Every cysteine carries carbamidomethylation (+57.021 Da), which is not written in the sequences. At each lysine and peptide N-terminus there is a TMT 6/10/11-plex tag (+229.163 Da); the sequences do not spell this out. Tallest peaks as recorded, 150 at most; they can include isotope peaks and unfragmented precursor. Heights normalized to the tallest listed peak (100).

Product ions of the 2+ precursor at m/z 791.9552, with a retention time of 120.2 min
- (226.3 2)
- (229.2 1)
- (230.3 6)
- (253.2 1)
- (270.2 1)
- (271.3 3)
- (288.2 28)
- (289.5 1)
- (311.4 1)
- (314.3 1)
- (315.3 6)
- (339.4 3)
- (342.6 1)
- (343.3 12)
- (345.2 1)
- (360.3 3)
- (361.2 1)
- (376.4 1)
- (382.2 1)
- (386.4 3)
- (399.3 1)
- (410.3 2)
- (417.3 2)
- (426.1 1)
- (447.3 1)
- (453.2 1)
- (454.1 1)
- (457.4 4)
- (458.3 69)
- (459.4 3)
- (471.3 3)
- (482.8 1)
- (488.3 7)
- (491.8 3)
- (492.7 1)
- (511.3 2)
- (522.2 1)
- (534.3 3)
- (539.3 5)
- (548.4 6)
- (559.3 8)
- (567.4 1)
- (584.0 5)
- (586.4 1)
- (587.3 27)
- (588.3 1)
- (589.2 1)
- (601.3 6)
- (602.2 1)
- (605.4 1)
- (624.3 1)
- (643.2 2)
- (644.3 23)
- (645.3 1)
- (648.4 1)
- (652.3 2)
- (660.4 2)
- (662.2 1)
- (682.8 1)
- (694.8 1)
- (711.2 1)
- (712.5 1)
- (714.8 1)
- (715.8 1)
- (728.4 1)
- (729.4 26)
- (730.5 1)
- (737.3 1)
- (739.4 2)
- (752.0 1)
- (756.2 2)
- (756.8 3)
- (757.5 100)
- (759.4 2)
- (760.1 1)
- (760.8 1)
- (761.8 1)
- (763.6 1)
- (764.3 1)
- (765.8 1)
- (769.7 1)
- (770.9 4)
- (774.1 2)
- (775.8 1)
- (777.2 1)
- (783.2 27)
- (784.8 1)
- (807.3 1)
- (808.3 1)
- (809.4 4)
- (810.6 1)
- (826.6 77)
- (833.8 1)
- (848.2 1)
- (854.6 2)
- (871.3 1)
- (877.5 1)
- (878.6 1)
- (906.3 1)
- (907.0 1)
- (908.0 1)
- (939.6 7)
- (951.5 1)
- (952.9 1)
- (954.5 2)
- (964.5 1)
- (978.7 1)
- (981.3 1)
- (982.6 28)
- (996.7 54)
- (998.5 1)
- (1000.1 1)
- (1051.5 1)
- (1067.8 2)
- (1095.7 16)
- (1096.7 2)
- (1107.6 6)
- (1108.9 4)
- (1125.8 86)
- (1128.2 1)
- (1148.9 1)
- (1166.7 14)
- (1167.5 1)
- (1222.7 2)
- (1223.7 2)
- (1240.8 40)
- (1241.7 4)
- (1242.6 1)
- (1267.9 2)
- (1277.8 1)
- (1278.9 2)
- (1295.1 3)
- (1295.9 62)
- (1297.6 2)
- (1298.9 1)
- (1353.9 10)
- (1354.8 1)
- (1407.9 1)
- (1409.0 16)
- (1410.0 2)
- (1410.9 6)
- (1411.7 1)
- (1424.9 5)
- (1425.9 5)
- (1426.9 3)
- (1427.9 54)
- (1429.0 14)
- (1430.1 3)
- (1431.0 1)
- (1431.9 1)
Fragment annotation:
mz,ion
271.3,y2-17
288.2,y2
315.3,a1
343.3,b1
417.3,y3
458.3,b2
459.4,b2 isotope
471.3,y4-17
488.3,y4
559.3,a3
587.3,b3
588.3,b3 isotope
601.3,y5
602.2,y5 isotope
644.3,b4
645.3,b4 isotope
729.4,y6
730.5,y6 isotope
739.4,b5-18
757.5,b5
783.2,p-18^2
809.4,y7-17
826.6,y7
939.6,y8
982.6,b7
996.7,y9
1067.8,a8
1095.7,b8
1096.7,b8 isotope
1107.6,y10-18
1125.8,y10
1166.7,b9
1167.5,b9 isotope
1240.8,y11
1241.7,y11 isotope
1295.9,b10
1409.0,b11
1410.0,b11 isotope
First choice: LDEGLPQIAEIR
Conf.: high, 99%
Next best: none
Theoretical neutral mass: 1581.8929 Da | Intensity explained: 75% | From protein: E3 ubiquitin-protein ligase HERC2 (PAPYR_6903, A0ABQ8UH86) | Location: 4047-4058 | Precursor neutral mass: 1581.896 Da

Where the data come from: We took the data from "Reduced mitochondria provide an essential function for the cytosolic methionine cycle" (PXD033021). This one is from Paratrimastix pyriformis. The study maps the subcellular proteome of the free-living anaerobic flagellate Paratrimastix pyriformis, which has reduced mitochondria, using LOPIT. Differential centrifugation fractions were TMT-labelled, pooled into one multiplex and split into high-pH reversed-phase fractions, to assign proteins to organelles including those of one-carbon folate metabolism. Experimental condition: material: cells; tmt channels: differential centrifugation subcellular fractions (LOPIT). Proteolysis: trypsin. Note that the data were acquired on Orbitrap Fusion with CID fragmentation. Low-resolution MS/MS; allow 0.5 m/z on fragment masses.